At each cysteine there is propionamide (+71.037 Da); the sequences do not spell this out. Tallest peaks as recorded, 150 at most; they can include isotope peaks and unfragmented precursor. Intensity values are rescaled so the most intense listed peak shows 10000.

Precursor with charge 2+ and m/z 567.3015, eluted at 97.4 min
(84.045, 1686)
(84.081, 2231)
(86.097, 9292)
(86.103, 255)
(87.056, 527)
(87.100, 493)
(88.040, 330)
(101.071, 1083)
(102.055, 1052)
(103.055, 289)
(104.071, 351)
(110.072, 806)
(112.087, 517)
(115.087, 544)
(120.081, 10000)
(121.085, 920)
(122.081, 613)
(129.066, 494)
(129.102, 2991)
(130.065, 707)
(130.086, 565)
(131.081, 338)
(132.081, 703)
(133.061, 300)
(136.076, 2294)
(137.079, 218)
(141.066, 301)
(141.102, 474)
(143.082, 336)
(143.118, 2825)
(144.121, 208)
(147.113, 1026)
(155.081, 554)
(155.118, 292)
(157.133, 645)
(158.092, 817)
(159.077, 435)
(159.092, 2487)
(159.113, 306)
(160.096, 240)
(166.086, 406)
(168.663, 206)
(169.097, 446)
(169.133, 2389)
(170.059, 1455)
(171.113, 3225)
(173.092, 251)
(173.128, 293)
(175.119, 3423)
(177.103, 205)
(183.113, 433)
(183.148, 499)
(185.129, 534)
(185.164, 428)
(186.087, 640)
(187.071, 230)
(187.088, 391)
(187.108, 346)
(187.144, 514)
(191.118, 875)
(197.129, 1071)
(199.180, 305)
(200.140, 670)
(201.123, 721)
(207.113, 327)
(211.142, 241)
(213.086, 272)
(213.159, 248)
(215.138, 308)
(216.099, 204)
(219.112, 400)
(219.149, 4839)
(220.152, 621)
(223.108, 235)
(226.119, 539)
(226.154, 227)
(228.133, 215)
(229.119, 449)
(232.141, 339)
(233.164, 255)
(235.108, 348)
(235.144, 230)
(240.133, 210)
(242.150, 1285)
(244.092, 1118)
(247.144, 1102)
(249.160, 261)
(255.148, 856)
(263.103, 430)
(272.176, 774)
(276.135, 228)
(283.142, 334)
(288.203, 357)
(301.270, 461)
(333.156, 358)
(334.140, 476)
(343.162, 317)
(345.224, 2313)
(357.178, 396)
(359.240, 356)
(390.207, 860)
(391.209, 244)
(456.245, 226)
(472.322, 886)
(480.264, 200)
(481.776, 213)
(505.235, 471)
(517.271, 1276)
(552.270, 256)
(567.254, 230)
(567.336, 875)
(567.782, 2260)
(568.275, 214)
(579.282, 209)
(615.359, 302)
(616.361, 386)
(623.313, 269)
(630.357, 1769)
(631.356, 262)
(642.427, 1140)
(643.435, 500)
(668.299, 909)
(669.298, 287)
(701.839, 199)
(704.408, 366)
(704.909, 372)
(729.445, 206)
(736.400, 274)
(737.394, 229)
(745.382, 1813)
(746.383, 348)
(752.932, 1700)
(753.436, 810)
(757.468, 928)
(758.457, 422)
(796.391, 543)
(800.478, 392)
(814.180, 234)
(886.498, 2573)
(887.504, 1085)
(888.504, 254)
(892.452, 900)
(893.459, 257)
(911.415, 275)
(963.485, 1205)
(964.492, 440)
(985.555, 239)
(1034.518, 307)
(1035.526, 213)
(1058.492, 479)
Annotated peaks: 175.119 (y(1) +R) | 232.141 (y(2) +G) | 345.224 (y(3) +L) | 517.271 (y(5) +GD) | 630.357 (y(6) +L) | 745.382 (y(7) +D) | 892.452 (y(8) +F) | 963.485 (y(9) +A) | 1034.518 (y(10) +A) | 171.113 (b(2) +VA) | 242.150 (b(3) +A) | 158.092 (y(1)-NH3) | 143.118 (a(2)) | 334.140 (int AFD) | 343.162 (int GDLG) | 86.097 (immonium L/I) | 88.040 (immonium D) | 112.087 (immonium R-NH3) | 120.081 (immonium F) | 87.100 (immonium L/I M+1) | 121.085 (immonium F M+1) | 144.121 (a(2) M+1) | 631.356 (y(6) M+1) | 746.383 (y(7) M+1) | 893.459 (y(8) M+1) | 964.492 (y(9) M+1) | 1035.526 (y(10) M+1)
Matches:
- VAAFDLGDLGR (high)
Mods: none | Mass error: +0.7 ppm | Share of listed intensity explained: 37% | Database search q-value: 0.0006 | Source protein: acetate--CoA ligase (PANT1444_LOCUS20174, A0A7S0I3X3)

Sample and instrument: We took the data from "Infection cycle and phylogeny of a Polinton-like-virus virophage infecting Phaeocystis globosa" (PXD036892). Sample conditions: method: Q Exactive HF. The proteins had been digested by trypsin. Fragmentation was done with HCD.